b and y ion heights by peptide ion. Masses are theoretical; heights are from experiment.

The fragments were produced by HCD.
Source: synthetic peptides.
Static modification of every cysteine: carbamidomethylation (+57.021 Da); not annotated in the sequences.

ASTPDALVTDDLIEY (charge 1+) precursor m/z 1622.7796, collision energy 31
1) '656.325','100' b7
2) '755.393','83' b8
3) '1086.495','63' b11
4) '1199.579','42' b12
5) '543.241','38' b6
6) '472.204','25' b5
7) '856.441','18' b9
8) '971.468','18' b10
9) '1080.546','10' y9
10) '1363.663','8' y12
11) '424.208','8' y3
12) '260.124','5' b3

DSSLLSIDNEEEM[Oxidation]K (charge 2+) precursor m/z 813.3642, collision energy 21
1) '1110.462','100' y9
2) '910.346','52' y7
3) '516.266','38' b5
4) '1223.546','37' y10
5) '403.182','33' b4
6) '1023.430','28' y8
7) '795.319','13' y6
8) '603.298','12' b6
9) '290.098','9' b3
10) '423.191','8' y3
11) '552.233','7' y4
12) '668.819','7' y11(2+)
13) '294.148','6' y2
14) '147.113','6' y1
15) '712.335','5' y12(2+)
16) '612.277','5' y10(2+)
17) '716.383','4' b7
18) '681.276','3' y5
19) '1074.495','3' b10
20) '1336.630','3' y11
21) '831.409','3' b8
22) '1479.616','2' b13
23) '1203.538','2' b11
24) '203.066','2' b2
25) '1332.580','1' b12
26) '1423.662','1' y12
27) '945.452','1' b9
28) '555.735','1' y9(2+)

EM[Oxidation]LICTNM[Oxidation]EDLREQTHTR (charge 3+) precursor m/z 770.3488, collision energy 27
1) '903.897','100' y14(2+)
2) '1016.981','28' y16(2+)
3) '960.439','25' y15(2+)
4) '823.881','24' y13(2+)
5) '277.085','13' b2
6) '773.357','10' y12(2+)
7) '764.332','8' b6
8) '520.783','8' y8(2+)
9) '390.169','8' b3
10) '716.336','5' y11(2+)
11) '642.818','3' y10(2+)
12) '175.119','2' y1
13) '1040.560','2' y8
14) '503.253','1' b4

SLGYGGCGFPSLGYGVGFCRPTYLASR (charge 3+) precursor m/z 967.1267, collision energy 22
1) '1001.004','100' y18(2+)
2) '1240.086','36' y23(2+)
3) '1103.049','25' y20(2+)
4) '899.372','14' b9
5) '1211.575','14' y22(2+)
6) '852.420','14' y15(2+)
7) '258.145','11' b3
8) '1183.064','10' y21(2+)
9) '1350.128','8' y25(2+)
10) '1074.538','8' y19(2+)
11) '201.123','8' b2
12) '421.208','8' b4
13) '664.332','7' y11(2+)
14) '742.377','5' y13(2+)
15) '695.282','5' b7
16) '952.478','5' y17(2+)
17) '478.230','3' b5
18) '908.962','3' y16(2+)
19) '1321.618','2' y24(2+)
20) '823.909','2' y14(2+)
21) '535.251','2' b6
22) '752.303','2' b8
23) '713.867','2' y12(2+)
24) '1196.541','1' b12
25) '996.424','1' b10
26) '482.272','1' y8(2+)
27) '175.119','1' y1
28) '635.822','1' y10(2+)
29) '807.436','1' y7

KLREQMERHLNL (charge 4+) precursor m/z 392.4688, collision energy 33
1) '604.819','100' b9(2+)
2) '536.290','96' b8(2+)
3) '132.102','88' y1
4) '403.549','25' b9(3+)
5) '441.243','20' b10(3+)
6) '458.239','16' b7(2+)
7) '479.258','16' b11(3+)
8) '661.362','16' b10(2+)
9) '480.258','13' y11(3+)
10) '246.145','13' y2
11) '915.472','9' b7
12) '663.341','7' y10(2+)
13) '357.862','6' b8(3+)
14) '442.563','5' y10(3+)
15) '261.149','4' y6(3+)
16) '264.169','3' b4(2+)
17) '1071.573','3' b8

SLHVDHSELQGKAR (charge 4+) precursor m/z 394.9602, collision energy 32
1) '431.272','100' y4
2) '459.573','76' y12(3+)
3) '559.331','53' y5
4) '246.156','49' y2
5) '672.415','31' y6
6) '175.119','29' y1
7) '444.749','28' y8(2+)
8) '336.711','19' y6(2+)
9) '453.209','17' b8(2+)
10) '513.278','17' y9(2+)
11) '338.182','16' b3
12) '342.521','15' y9(3+)
13) '570.791','14' y10(2+)
14) '413.886','13' y11(3+)
15) '374.251','13' y3
16) '380.863','12' y10(3+)
17) '201.123','12' b2
18) '216.140','12' y4(2+)
19) '620.326','11' y11(2+)
20) '801.458','10' y7
21) '552.278','10' b5
22) '888.490','9' y8
23) '401.233','8' y7(2+)
24) '509.751','7' b9(2+)
25) '280.169','7' y5(2+)
26) '388.688','5' b7(2+)
27) '437.251','5' b4
28) '497.267','5' y13(3+)
29) '689.337','3' b6

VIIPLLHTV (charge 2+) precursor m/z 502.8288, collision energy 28
1) '679.414','100' y6
2) '213.160','84' b2
3) '792.498','38' y7
4) '340.211','22' y6(2+)
5) '396.753','15' y7(2+)
6) '356.193','14' y3
7) '326.244','9' b3
8) '469.277','5' y4
9) '582.361','4' y5
10) '905.582','2' y8
11) '219.134','2' y2
12) '110.071','1' H immonium
13) '118.086','1' y1

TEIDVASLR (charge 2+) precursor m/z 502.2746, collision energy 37
1) '175.119','100' y1
2) '660.367','58' y6
3) '231.098','54' b2
4) '773.452','51' y7
5) '545.341','47' y5
6) '446.272','26' y4
7) '375.235','8' y3
8) '288.203','3' y2
9) '902.494','3' y8
10) '459.209','3' b4

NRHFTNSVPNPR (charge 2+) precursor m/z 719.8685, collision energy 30
1) '1168.586','100' y10
2) '956.470','67' b8
3) '271.151','34' b2
4) '1167.565','32' b10
5) '656.326','31' b5
6) '483.267','27' y4
7) '1031.527','22' y9
8) '272.172','21' y2
9) '175.119','20' y1